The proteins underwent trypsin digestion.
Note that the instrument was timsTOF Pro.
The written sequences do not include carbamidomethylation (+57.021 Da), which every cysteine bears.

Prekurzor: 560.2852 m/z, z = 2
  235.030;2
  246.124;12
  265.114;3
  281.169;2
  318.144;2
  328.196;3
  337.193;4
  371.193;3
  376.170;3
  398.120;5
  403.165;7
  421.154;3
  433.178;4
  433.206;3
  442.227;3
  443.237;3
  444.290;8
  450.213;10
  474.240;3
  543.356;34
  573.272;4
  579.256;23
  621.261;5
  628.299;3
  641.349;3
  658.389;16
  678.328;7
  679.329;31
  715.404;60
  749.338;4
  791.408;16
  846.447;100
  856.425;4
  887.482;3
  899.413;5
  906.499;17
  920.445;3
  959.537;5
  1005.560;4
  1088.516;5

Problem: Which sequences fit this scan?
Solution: CIMGDVVAVR 99%

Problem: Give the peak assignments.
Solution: 444.290 y4, 543.356 y5, 658.389 y6, 715.404 y7, 846.447 y8, 959.537 y9, 328.196 y3-NH3, 641.349 y6-NH3, 246.124 a2, 371.193 internal GDVV, 403.165 internal MGDV